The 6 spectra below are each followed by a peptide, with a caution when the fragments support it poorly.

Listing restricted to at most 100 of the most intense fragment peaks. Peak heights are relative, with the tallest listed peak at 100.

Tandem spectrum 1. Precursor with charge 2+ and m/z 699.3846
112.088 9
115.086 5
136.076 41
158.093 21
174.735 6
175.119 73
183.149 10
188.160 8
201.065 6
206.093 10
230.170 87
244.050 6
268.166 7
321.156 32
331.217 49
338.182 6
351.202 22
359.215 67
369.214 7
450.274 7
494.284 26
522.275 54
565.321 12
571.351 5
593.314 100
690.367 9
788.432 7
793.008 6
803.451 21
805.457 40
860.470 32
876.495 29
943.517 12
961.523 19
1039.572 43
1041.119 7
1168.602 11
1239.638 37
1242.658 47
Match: [TMT6plex]-EYAPLGTVYR, 0.99
Fragment ions:
ion	m/z
imm(R-NH3)	112.088
imm(Y)	136.076
y1-NH3	158.093
y1	175.119
cleaved tag	230.170
int PLG	268.166
y2-NH3	321.156
a1	331.217
y2	338.182
b1	359.215
int PLGT	369.214
a2	494.284
b2	522.275
a3	565.321
b3	593.314
b4	690.367
y7-NH3	788.432
b5	803.451
y7	805.457
b6	860.470
y8	876.495
b7-H2O	943.517
b7	961.523

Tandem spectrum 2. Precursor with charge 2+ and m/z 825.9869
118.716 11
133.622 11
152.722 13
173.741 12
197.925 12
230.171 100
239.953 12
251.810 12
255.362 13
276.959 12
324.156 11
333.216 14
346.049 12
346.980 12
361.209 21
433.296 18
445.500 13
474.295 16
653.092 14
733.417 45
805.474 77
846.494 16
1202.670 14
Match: [TMT6plex]-MLTGTLPFQGK[TMT6plex], 0.99
Fragment ions:
ion	m/z
cleaved tag	230.171
a1	333.216
b1	361.209
y2	433.296
b2	474.295
b5	733.417
y5	805.474
b6	846.494

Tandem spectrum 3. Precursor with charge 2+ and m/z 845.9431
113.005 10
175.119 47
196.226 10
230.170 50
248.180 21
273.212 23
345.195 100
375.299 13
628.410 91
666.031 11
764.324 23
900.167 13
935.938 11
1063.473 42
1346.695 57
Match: [TMT6plex]-N[Deamidated]GMC[Carbamidomethyl]AIADLGLAVR, 0.80
Fragment ions:
ion	m/z
y1	175.119
cleaved tag	230.170
b1	345.195
y6	628.410
b5	764.324
b8	1063.473
y13	1346.695

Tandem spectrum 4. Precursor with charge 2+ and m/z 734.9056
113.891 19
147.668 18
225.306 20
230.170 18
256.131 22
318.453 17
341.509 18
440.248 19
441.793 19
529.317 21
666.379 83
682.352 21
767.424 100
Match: [TMT6plex]-IGEHTPSALAIM, 0.70
Fragment ions:
ion	m/z
cleaved tag	230.170
int PSA	256.131
int PSALA	440.248
b3	529.317
b4	666.379
b5	767.424

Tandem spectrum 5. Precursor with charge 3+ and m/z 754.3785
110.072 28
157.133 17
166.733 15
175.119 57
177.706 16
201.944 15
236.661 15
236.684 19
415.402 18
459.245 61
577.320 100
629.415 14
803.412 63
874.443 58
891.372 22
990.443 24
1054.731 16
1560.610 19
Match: [TMT6plex]-AFEPEALGNLVEGMDFHR, 0.90
Fragment ions:
ion	m/z
imm(H)	110.072
y1	175.119
y3	459.245
b3	577.320
b5	803.412
b6	874.443
y7	891.372
y8	990.443

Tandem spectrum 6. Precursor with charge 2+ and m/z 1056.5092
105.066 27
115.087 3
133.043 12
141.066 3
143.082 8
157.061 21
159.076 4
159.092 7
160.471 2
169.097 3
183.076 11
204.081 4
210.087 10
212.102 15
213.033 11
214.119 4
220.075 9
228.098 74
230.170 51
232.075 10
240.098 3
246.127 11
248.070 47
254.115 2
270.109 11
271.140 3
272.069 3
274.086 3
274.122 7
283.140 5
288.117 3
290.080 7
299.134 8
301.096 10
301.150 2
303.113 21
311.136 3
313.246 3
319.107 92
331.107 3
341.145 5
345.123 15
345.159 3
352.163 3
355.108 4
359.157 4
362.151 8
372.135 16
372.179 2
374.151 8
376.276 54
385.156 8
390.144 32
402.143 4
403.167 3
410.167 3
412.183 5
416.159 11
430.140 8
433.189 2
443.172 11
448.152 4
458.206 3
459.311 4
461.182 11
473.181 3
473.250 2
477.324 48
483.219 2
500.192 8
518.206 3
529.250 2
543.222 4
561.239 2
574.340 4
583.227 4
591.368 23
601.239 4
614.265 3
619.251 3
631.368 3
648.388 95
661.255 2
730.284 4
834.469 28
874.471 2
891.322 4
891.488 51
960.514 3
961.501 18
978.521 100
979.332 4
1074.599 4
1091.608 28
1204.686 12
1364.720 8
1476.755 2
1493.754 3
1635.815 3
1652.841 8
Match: SC[Carbamidomethyl]AAAGTEC[Carbamidomethyl]LISGWGNTK[TMT6plex], 0.99
Fragment ions:
ion	m/z
int AA-CO	115.087
imm(C(cam))	133.043
int GT-H2O	141.066
int AA	143.082
int GT	159.076
imm(W)	159.092
int C[Carbamidomethyl]A-CO	204.081
int AAA	214.119
a2	220.075
cleaved tag	230.170
int C[Carbamidomethyl]A	232.075
int C[Carbamidomethyl]L-CO	246.127
b2	248.070
int GTE-H2O	270.109
int AAAG	271.140
int EC[Carbamidomethyl]-H2O	272.069
int C[Carbamidomethyl]L	274.122
int GTE	288.117
int EC[Carbamidomethyl]	290.080
b3-H2O	301.096
int AAGT	301.150
int C[Carbamidomethyl]AA	303.113
b3	319.107
int AGTE	359.157
a4	362.151
b4-H2O	372.135
int C[Carbamidomethyl]AAA	374.151
y1	376.276
int EC[Carbamidomethyl]L-H2O	385.156
b4	390.144
int EC[Carbamidomethyl]L	403.167
a5	433.189
b5-H2O	443.172
int GTEC[Carbamidomethyl]	448.152
y2-H2O	459.311
b5	461.182
y2	477.324
b6-H2O	500.192
b6	518.206
y3-NH3	574.340
y3	591.368
b7-H2O	601.239
b7	619.251
y4-NH3	631.368
y4	648.388
b8-H2O	730.284
y5	834.469
y6-NH3	874.471
y6	891.488
y7-H2O	960.514
y7-NH3	961.501
y7	978.521
y8	1091.608
y9	1204.686
y10	1364.720
y11	1493.754

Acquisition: Sample species: Homo sapiens. The proteins had been digested by trypsin.